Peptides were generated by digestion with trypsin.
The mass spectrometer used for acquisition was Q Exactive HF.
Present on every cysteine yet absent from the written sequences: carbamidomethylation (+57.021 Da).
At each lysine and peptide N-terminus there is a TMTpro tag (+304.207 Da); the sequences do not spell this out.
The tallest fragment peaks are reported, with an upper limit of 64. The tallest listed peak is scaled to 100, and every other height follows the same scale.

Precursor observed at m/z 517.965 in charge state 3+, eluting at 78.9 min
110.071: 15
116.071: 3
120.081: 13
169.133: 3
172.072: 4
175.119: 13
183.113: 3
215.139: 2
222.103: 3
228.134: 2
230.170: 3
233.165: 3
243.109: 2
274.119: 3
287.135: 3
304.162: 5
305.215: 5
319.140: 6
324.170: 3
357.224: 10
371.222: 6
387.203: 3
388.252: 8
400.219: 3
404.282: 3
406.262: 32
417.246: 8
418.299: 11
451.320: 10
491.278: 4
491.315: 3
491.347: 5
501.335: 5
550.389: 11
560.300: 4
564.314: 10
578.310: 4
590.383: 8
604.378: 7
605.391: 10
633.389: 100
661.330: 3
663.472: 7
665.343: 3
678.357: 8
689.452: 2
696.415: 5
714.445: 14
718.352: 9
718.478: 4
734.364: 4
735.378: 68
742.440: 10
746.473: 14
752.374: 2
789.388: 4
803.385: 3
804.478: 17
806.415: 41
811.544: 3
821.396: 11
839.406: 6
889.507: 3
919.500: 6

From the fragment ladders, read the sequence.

Taking the precursor at m/z 517.965 with its charge of 3+, we get a neutral mass of 1550.873 Da.

y series, reading in from the C-terminus, initial value water plus a proton (19.018):
y1 175.119: +156.101 = R
y2 304.162: +129.043 = E
y3 417.246: +113.084 = L/I
y4 564.314: +147.068 = F
y5 678.357: +114.043 = N
y6 735.378: +57.021 = G
y7 806.415: +71.037 = A
y8 919.500: +113.085 = L/I
Spacing between the final y ion and MH+: 632.38 = a stretch that the mass alone does not identify

b series, N-terminal residue first, counted from a proton (1.007):
b1 406.262: +405.255 = T with the terminal +304.21
b3 633.389: +227.127 = maybe A + R, or L/I + N, or Q + V; order not shown
b4 746.473: +113.084 = L/I

So far the sequence reads T{227.127}LAGNFLER, with masses in place of the unread parts. L stands for leucine or isoleucine, which have the same mass.

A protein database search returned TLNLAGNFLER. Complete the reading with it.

Gap 227.127 -> LN (227.127)
The peptide's calculated mass is 1550.874 Da.

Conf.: 0.99
Peak identities:
120.081 → immonium F
172.072 → internal GN
175.119 → y1
228.134 → internal LN
243.109 → internal AGN
287.135 → y2-NH3
304.162 → y2
305.215 → whole tag
319.140 → internal GNF
400.219 → y3-NH3
406.262 → b1
417.246 → y3
491.347 → a2
501.335 → b2-H2O
564.314 → y4
605.391 → a3
633.389 → b3
661.330 → y5-NH3
678.357 → y5
718.352 → y6-NH3
718.478 → a4
735.378 → y6
746.473 → b4
789.388 → y7-NH3
806.415 → y7
919.500 → y8